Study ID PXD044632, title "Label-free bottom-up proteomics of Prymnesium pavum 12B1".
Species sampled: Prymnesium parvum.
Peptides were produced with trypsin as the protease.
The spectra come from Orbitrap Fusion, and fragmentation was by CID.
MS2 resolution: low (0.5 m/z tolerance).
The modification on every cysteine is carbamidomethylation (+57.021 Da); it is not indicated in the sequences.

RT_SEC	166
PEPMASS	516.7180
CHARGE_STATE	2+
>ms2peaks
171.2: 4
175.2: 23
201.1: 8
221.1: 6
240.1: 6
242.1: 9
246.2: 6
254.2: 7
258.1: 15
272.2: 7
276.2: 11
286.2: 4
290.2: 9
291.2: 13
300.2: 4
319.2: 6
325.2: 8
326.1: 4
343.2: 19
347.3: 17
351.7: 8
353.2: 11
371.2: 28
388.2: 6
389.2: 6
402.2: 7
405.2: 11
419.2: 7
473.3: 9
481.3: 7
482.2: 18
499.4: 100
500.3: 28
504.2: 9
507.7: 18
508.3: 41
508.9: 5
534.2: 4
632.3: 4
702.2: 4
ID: GDNNQVDDR [99%]
Modified residues: none | Error: -5.2 ppm | Intensity explained: 17% | Cleavages seen: 5 of 8 | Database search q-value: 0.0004 | Source protein: Signal peptidase complex catalytic subunit SEC11 (AB1Y20_005941, A0AB34J2G4) | Taxon: Prymnesium parvum | Observed mass: 1031.421 Da | Order not fixed by the main ion series: G1-N4
Annotated peaks: [(175.2, "y1"), (272.2, "y2-H2O"), (290.2, "y2"), (388.2, "y3-NH3"), (405.2, "y3"), (504.2, "y4"), (507.7, "prec-H2O^2"), (632.3, "y5")]